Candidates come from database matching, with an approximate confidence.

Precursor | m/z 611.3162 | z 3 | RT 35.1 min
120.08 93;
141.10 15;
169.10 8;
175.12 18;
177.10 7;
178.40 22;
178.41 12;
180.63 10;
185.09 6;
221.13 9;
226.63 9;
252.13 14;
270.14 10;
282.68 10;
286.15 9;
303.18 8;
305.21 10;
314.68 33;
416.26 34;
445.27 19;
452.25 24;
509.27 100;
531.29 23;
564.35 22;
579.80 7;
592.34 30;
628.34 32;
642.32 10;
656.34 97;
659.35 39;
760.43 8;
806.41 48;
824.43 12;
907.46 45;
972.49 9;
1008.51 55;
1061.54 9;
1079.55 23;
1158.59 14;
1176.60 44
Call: (tmtpro)-M(ox)GFPATTFQDIQR (prob. 0.99)
Calculated monoisotopic mass: 1830.9259 Da; Bonds covered: 12 of 12; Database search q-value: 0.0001; Source protein: Conserved oligomeric Golgi complex subunit 4 (COG4, Q9H9E3); Protein positions: 499-511
Labelled peaks: 175.12 y1; 303.18 y2; 416.26 y3; 531.29 y4; 659.35 y5; 806.41 y6; 907.46 y7; 1008.51 y8; 1079.55 y9; 1176.60 y10; 452.25 b1; 509.27 b2; 656.34 b3; 824.43 b5; 286.15 y2-NH3; 642.32 y5-NH3; 1061.54 y9-H2O; 1158.59 y10-H2O; 579.80 y10-H2O^2+; 445.27 b2-CH4SO; 592.34 b3-CH4SO; 760.43 b5-CH4SO; 628.34 a3; 141.10 int. PA-CO; 169.10 int. PA; 252.13 int. PAT-H2O; 270.14 int. PAT; 120.08 F immonium; 305.21 intact tag

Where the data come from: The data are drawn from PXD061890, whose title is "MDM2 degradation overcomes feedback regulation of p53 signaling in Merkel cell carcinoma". Species of origin: Homo sapiens. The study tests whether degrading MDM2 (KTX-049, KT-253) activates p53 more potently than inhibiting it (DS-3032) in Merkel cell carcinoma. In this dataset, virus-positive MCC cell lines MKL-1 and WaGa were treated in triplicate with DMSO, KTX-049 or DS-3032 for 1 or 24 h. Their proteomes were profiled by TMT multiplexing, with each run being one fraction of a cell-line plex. Digested with trypsin. MS2 spectra: HCD, acquired on Orbitrap Fusion Lumos.